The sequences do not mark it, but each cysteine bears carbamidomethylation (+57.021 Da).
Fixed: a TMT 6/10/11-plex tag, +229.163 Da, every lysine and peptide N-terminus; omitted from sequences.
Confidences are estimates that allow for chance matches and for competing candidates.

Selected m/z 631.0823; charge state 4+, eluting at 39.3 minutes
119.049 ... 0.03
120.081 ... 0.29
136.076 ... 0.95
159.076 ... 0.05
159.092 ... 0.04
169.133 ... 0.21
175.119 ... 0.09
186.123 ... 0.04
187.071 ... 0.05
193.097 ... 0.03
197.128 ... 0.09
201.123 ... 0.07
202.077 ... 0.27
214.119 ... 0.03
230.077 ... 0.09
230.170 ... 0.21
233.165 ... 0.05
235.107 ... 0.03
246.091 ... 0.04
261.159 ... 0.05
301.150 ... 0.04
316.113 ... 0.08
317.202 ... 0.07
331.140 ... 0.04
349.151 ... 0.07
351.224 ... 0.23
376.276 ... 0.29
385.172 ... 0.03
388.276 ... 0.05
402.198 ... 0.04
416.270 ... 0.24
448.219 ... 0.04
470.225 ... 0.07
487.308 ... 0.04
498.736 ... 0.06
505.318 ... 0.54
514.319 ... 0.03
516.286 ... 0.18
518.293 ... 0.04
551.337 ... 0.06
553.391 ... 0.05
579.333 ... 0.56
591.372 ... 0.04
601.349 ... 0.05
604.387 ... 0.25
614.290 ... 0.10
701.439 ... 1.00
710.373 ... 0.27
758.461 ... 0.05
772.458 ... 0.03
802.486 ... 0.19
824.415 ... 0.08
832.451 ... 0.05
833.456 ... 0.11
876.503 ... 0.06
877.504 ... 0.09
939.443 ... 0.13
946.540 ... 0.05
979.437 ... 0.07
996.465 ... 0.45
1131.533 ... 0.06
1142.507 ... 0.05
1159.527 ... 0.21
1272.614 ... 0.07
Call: SVYMNN[Deamidated]GYLFSNVTPVEK
Probability: 98%
Modifications: deamidation on N6; Formula: C109[13C]8H179N23[15N]2O34S; Monoisotopic mass: 2520.2976 Da; Explained intensity: 81%; Order not fixed by the main ion series: F10-V13
Ion assignments: imm. F (120.081) | imm. Y (136.076) | internal-PV-CO (169.133) | internal-NV-CO (186.123) | internal-PV (197.128) | internal-VT (201.123) | internal-NV (214.119) | internal-NN[Deamidated] (230.077) | whole tag (230.170) | internal-LF-CO (233.165) | internal-FS (235.107) | internal-MN (246.091) | internal-LF (261.159) | internal-SNV (301.150) | b1 (317.202) | internal-FSN-H2O (331.140) | internal-FSN (349.151) | y4++ (351.224) | y1 (376.276) | a2 (388.276) | internal-SNVT (402.198) | b2 (416.270) | internal-FSNV (448.219) | y2-H2O (487.308) | y2 (505.318) | a3 (551.337) | b3 (579.333) | y3 (604.387) | y4 (701.439) | b4 (710.373) | y5 (802.486) | b5 (824.415) | b6 (939.443) | b7-NH3 (979.437) | b7 (996.465) | a8 (1131.533) | b8-NH3 (1142.507) | b8 (1159.527) | b9 (1272.614)

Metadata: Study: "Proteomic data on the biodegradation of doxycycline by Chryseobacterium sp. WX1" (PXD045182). Species: Chryseobacterium sp. P567. Sample details: strain: WX1; material: cells; time: 24 h; medium: doxycycline degradation medium. The digestion used trypsin. Acquisition: HCD on Orbitrap Exploris 480.